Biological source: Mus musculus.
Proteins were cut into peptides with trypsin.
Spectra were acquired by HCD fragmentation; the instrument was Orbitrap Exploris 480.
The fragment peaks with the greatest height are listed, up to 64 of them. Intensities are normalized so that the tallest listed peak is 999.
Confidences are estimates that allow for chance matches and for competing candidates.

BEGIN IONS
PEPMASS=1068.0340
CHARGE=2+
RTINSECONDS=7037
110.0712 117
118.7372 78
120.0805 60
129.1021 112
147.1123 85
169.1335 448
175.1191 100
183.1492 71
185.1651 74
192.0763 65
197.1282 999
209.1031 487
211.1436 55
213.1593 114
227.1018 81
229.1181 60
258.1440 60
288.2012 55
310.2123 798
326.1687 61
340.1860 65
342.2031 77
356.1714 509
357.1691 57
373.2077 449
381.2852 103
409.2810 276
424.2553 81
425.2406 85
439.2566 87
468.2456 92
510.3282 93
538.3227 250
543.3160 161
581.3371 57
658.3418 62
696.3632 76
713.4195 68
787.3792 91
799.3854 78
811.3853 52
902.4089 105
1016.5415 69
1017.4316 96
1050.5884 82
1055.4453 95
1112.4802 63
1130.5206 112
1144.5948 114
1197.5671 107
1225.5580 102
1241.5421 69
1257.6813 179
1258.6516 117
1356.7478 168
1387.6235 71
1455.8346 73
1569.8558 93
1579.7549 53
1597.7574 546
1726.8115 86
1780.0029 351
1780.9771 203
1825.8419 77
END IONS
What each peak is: 129.1021 y1-H2O, 147.1123 y1, 169.1335 a2, 183.1492 int PL-CO, 185.1651 int VI-CO, 197.1282 b2, 211.1436 int PL, 213.1593 int VI, 227.1018 int EP, 229.1181 int VE, 258.1440 y2-H2O, 310.2123 b3, 326.1687 int VEP, 340.1860 int EPL, 342.2031 int IVE, 373.2077 y3, 381.2852 a4, 409.2810 b4, 439.2566 int IVEP, 468.2456 int PLEQ, 510.3282 a5, 538.3227 b5, 543.3160 y5, 658.3418 y6, 787.3792 y7, 799.3854 y14 2+, 902.4089 y8, 1017.4316 y9, 1130.5206 y10, 1241.5421 y11-NH3, 1387.6235 y12, 1579.7549 y14-H2O, 1597.7574 y14, 1726.8115 y15
Candidates:
* PVIVEPLEQLDDEDGLPEK (prob. 99%)
Molecular formula: C94H151N21O35; Monoisotopic mass: 2134.0681 Da; Share of listed intensity explained: 61%; Bonds covered: 13 of 18; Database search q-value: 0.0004; Source protein: Splicing factor, proline- and glutamine-rich (Sfpq, Q8VIJ6); Order taken from the database: P1-V2, P6-L7, E8-Q9, G15-L16, P17-E18